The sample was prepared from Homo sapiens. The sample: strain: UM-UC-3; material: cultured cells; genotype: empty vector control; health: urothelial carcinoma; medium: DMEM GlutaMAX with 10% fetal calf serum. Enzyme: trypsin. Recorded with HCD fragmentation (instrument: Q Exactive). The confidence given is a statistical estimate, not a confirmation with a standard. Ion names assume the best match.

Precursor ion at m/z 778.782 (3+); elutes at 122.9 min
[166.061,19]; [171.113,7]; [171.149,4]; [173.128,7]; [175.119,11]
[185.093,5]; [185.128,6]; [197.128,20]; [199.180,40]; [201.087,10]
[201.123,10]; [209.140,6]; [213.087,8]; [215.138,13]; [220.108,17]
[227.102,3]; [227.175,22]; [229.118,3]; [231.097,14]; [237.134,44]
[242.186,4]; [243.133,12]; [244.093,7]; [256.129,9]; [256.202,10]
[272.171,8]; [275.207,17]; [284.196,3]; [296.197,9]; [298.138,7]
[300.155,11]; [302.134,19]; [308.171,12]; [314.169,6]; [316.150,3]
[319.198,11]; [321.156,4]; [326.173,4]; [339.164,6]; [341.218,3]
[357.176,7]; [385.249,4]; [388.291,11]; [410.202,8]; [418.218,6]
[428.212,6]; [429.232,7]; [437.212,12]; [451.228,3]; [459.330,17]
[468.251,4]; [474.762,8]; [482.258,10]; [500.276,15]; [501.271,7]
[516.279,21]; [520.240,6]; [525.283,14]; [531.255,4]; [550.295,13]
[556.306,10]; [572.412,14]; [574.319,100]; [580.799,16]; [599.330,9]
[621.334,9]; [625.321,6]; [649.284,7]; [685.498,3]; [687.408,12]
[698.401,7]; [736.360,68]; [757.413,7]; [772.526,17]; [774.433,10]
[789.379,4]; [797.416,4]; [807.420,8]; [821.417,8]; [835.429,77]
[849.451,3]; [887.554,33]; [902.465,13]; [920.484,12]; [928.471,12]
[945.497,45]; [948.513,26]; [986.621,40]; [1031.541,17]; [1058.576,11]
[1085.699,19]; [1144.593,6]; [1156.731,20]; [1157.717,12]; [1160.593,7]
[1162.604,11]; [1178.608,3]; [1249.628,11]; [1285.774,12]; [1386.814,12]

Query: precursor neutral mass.
That works out to 2333.324 Da: (m/z − 1.00728) × 3.

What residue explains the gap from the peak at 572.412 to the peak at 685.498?
Observed 113.086, residue mass 113.084, matched to leucine or isoleucine (L/I).

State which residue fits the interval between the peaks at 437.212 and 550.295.
For a gap of 113.083, the match is leucine or isoleucine (L/I), with residue mass 113.084.

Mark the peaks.
b8 835.429, b7 736.360, b2 237.134, y9 986.621, y8 887.554, b9 948.513, b10-H2O 2+ 516.279, int LT-H2O 197.128, y11 1156.731, int TEA 302.134, y10 1085.699, b10-H2O 1031.541, y4 459.330, y2 275.207, y7 772.526, b11-H2O 2+ 580.799, int TE 231.097, y5 572.412, b10 2+ 525.283, b5 550.295, int LT 215.138, b4 437.212, y13 1386.814, y12 1285.774, int EL 243.133, b3 308.171, b12 1249.628, int LAD 300.155, y3 388.291, int AE 201.087, int SI 201.123, b6 621.334, b9 2+ 474.762, int TE-H2O 213.087, int DVLT 429.232, int DSI-H2O 298.138, int AV 171.113, b11-H2O 1160.593, int SI-CO 173.128, int AEL 314.169, b8 2+ 418.218, int LA 185.128, a2 209.140, b12 2+ 625.321, int IK 242.186, int DSI 316.150, b11 1178.608, y6 685.498, int HAEL 451.228

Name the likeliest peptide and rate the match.
VHAELADVLTEAVVDSILAIKK, probability 0.99
Further peaks fit a co-eluting peptide: ILTSVDQYLELIGNSLPGTTAK/3 at m/z 778.42, with b2 227.175, y3 319.198, y6 574.319, y8 774.433, y10 945.497, y11 1058.576